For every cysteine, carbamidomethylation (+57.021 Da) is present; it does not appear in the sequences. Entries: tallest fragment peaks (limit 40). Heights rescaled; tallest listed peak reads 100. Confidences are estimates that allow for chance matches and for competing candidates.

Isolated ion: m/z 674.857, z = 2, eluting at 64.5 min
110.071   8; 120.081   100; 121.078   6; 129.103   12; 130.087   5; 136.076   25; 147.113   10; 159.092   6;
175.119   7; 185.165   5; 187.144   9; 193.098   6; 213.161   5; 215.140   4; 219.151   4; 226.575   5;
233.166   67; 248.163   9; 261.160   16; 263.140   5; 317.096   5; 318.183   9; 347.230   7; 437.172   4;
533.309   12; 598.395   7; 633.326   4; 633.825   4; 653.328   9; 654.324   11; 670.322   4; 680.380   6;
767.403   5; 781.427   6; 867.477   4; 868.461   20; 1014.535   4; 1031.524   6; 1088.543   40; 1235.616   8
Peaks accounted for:
mz,ion
147.11,y1
248.16,y2
347.23,y3
533.31,y4
680.38,y5
781.43,y6
868.46,y7
1031.52,y8
1088.54,y9
1235.62,y10
261.16,b2
318.18,b3
129.10,y1-H2O
130.09,y1-NH3
233.17,a2
120.08,imm. F
136.08,imm. Y
159.09,imm. W
Call: LFGYSTFWVTK - 99%
Modifications: none
Formula: C68H93N13O16
Monoisotopic mass: 1347.6863 Da
Explained intensity: 75%
Cleavages seen: 10 of 10
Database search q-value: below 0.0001
Precursor neutral mass: 1347.699 Da
Stretches of unproven order: none

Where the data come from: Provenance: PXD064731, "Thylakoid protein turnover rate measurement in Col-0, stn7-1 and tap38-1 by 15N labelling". The sample was obtained from Arabidopsis thaliana. Conditions of this sample: strain: Col-0; genotype: wild type; treatment: 15N metabolic labelling. Proteolysis was carried out with trypsin. The peptide ions were fragmented by HCD; the mass spectrometer was Orbitrap Exploris 240.